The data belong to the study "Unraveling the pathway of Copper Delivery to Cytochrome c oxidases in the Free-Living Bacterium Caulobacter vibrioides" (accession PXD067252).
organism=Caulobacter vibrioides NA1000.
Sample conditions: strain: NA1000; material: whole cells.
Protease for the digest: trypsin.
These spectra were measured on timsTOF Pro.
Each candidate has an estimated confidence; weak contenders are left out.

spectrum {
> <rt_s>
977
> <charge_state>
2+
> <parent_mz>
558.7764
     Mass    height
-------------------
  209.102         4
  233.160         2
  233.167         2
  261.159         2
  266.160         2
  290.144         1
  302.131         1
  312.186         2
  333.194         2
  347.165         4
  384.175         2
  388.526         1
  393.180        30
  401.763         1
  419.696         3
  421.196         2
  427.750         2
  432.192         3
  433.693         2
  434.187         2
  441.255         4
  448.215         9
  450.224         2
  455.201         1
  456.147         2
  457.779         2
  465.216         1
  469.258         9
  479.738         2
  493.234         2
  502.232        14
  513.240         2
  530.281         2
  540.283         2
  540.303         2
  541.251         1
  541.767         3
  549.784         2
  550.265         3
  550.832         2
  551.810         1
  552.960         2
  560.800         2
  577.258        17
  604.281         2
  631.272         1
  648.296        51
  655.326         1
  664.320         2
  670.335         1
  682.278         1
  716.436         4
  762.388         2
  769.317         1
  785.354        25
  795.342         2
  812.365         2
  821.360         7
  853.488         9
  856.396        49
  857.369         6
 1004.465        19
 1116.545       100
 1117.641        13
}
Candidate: IFAHAETGDR
Match probability: 99%
Modifications: none
Calculated monoisotopic mass: 1115.5360 Da
Protein: NTF2 superfamily protein (CCNA_03898, A0A0H3ICS7)
Residues: 67-76
Neutral mass: 1115.538 Da
Peak annotations: 209.102 [internal AH]; 233.167 [a2]; 261.159 [b2]; 290.144 [y2]; 347.165 [y3]; 384.175 [y7-H2O++]; 393.180 [y7++]; 419.696 [y8-H2O++]; 448.215 [y4]; 469.258 [b4]; 493.234 [y9-H2O++]; 502.232 [y9++]; 540.283 [b5]; 550.265 [precursor-NH3++]; 577.258 [y5]; 631.272 [y6-NH3]; 648.296 [y6]; 785.354 [y7]; 856.396 [y8]; 1116.545 [precursor]